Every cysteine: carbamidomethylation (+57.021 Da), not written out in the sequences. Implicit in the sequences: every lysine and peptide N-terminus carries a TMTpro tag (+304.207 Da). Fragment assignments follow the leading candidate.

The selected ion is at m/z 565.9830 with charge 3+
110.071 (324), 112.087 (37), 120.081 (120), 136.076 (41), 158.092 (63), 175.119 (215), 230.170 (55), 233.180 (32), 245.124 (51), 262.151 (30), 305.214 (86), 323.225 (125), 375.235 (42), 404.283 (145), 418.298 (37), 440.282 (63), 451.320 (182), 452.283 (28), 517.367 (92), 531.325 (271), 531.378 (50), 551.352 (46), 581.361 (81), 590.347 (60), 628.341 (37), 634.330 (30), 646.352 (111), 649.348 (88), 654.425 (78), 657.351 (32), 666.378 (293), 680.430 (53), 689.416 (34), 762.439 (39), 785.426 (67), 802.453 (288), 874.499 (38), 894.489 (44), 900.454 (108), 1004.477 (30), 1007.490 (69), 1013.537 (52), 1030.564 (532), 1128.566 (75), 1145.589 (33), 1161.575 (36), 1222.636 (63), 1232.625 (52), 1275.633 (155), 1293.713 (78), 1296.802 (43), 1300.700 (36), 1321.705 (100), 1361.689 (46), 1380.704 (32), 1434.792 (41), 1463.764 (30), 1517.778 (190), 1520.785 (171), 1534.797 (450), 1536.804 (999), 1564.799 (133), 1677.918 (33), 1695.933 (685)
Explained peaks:
| m/z | ion |
|---|---|
| 175.119 | y1 +R |
| 262.151 | y2 +S |
| 375.235 | y3 +L |
| 531.325 | y5 +GV |
| 646.352 | y6 +D |
| 802.453 | y7 +R |
| 1030.564 | y9 +ID |
| 1145.589 | y10 +D |
| 404.283 | b1 +V |
| 551.352 | b2 +F |
| 666.378 | b3 +D |
| 894.489 | b5 +ID |
| 1222.636 | b8 +RDG |
| 1321.705 | b9 +V |
| 1434.792 | b10 +L |
| 158.092 | y1-NH3 |
| 245.124 | y2-NH3 |
| 628.341 | y6-H2O |
| 785.426 | y7-NH3 |
| 900.454 | y8-NH3 |
| 1013.537 | y9-NH3 |
| 1128.566 | y10-NH3 |
| 1275.633 | y11-NH3 |
| 1293.713 | a9 |
| 1695.933 | parent |
| 112.087 | Imm-R-NH3 |
| 120.081 | Imm-F |
| 305.214 | whole tag |
Top candidate: VFDIDRDGVLSR
Match confidence: very strong
PTMs: only the fixed ones | Monoisotopic mass: 1694.9276 Da | Error: -0.3 ppm | Intensity explained: 50% | Bonds covered: 10 of 11 | Residues whose order the peaks leave open: I4-D5

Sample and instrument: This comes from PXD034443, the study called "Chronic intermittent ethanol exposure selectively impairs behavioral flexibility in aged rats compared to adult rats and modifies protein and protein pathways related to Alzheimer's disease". Sample organism: Rattus norvegicus. Recorded for this sample: material: hippocampus; time: aged (70 weeks old at start); tmt mix: ethanol gavage and water gavage rats; fraction: 2. Cleaved with trypsin. Instrument used: Q Exactive HF.